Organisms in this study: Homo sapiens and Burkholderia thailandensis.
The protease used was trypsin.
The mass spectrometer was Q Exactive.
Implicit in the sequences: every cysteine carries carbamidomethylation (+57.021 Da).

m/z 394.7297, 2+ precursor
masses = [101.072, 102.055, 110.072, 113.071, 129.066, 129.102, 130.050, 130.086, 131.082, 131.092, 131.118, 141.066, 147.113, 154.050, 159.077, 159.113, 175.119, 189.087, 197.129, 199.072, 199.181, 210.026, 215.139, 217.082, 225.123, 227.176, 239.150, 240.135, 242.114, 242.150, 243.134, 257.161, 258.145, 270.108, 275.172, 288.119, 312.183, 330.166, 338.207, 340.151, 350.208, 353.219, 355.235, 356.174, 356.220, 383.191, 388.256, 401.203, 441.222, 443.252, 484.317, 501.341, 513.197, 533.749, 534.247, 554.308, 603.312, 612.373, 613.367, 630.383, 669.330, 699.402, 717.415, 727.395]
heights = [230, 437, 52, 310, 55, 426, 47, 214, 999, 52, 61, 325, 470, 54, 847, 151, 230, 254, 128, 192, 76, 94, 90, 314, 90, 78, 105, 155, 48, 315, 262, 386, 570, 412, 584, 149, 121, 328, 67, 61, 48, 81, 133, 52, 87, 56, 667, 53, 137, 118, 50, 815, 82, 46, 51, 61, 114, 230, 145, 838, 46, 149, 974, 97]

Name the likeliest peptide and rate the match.
ASELLQK
Confidence in the match: very high, 99%
Other contenders: nothing close

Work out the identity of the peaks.
131.082 → a(2)
717.415 → y(6)
159.077 → b(2)
630.383 → y(5)
501.341 → y(4)
388.256 → y(3)
275.172 → y(2)
258.145 → y(2)-NH3
147.113 → y(1)
102.055 → Imm-E
129.102 → y(1)-H2O
270.108 → b(3)-H2O
257.161 → y(2)-H2O
330.166 → int. SEL
141.066 → b(2)-H2O
242.150 → int. LQ
217.082 → int. SE
243.134 → int. EL
189.087 → int. SE-CO
101.072 → Imm-Q
612.373 → y(5)-H2O
130.086 → y(1)-NH3
199.072 → int. SE-H2O
288.119 → b(3)
699.402 → y(6)-H2O
355.235 → int. LLQ
443.252 → int. SELL
225.123 → int. EL-H2O
215.139 → int. EL-CO
356.220 → int. ELL
227.176 → int. LL
199.181 → int. LL-CO
338.207 → int. ELL-H2O
383.191 → b(4)-H2O
401.203 → b(4)
484.317 → y(4)-NH3
350.208 → y(6)-H2O^2+

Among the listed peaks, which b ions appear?
b2, b3 and b4.

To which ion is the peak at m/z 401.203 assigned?
m/z 401.203 represents b(4), namely the first 4 residues (ASEL), charge 1+.

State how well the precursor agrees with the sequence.
The calculated m/z equals 394.7293; accordingly, the error equals +1.1 ppm.